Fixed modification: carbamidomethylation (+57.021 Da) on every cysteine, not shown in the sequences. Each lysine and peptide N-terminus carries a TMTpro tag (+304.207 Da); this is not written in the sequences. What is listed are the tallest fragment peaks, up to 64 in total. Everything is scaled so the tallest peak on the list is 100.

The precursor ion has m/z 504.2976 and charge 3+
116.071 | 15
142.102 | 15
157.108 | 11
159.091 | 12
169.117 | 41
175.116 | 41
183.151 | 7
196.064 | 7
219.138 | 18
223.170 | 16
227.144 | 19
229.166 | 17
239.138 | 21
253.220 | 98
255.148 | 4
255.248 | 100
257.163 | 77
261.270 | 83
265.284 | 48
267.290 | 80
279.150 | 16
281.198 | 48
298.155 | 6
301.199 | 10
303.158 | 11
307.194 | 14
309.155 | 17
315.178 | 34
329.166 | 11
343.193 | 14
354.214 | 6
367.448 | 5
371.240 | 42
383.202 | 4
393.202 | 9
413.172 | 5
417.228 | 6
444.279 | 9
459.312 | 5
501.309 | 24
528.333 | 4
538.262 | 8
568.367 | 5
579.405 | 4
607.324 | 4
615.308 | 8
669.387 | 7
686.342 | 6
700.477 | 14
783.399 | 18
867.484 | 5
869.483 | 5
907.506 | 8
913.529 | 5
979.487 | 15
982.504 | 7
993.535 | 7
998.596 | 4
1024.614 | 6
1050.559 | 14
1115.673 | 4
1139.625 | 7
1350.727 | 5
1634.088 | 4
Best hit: RGPLPAEDPVR (confidence 90%)
Mods: only the fixed ones; Intensity explained: 22%; Cleavages seen: 7 of 10; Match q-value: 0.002; Residues the ladder does not order: P3-L4, E7-D8, P9-V10
Fragment matches: 157.11 = y1-H2O | 175.12 = y1 | 257.16 = y2-NH3 | 354.21 = y3-NH3 | 371.24 = y3 | 383.20 = y7-H2O++ | 501.31 = b2-NH3 | 615.31 = y5 | 686.34 = y6 | 783.40 = y7 | 993.54 = y9 | 1050.56 = y10

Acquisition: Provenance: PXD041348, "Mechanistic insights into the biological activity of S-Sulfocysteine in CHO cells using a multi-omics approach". Organism: Cricetulus griseus. Proteolysis: trypsin. Measured on timsTOF Pro.